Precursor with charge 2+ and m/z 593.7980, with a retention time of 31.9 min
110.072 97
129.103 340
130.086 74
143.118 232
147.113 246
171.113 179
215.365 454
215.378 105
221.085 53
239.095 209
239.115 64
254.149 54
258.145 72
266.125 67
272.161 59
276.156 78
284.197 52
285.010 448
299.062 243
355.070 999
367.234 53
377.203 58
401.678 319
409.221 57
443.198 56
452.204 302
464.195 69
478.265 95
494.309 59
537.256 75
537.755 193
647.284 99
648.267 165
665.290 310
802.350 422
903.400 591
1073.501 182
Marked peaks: y1 +K 147.113 | y2 +E 276.156 | y3 +T 377.203 | y5 +QC[+57.0215] 665.290 | y6 +H 802.350 | y6^2+ 401.678 | y7 +T 903.400 | y7^2+ 452.204 | y9 +GL 1073.501 | y9^2+ 537.256 | b2 +IG 171.113 | b3 +L 284.197 | y1-18 129.103 | y1-17 130.086 | y2-18 258.145 | y5-18 647.284 | y5-17 648.267 | y7-18^2+ 443.198 | b4-18 367.234 | a2 143.118 | TH internal 239.115 | GLT-18 internal 254.149 | HQ internal 266.125 | GLT internal 272.161 | GLTH internal 409.221 | Imm-H 110.072
ID: IGLTHQC[+57.0215]TEK (near certain)
Mods: carbamidomethylation on C7
Mass error: +0.2 ppm
Bonds covered: 8 of 9

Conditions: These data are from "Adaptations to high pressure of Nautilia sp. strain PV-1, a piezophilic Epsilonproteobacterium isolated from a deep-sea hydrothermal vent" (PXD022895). The biological source of the sample is Nautilia sp. PV-1. The study examines how hydrostatic pressure affects protein expression in a piezophilic, thermophilic, chemolithoautotrophic deep-sea vent bacterium. Cells were grown in a high-pressure continuous culture at high pressure (20 MPa) and low pressure, and in low-pressure batch culture, and compared by label-free spectral-counting proteomics with two biological and two technical replicates. The sample: strain: PV-1; material: cells; genome: NZ_CP026530. The digesting enzyme was trypsin. The peptides were measured on Q Exactive HF.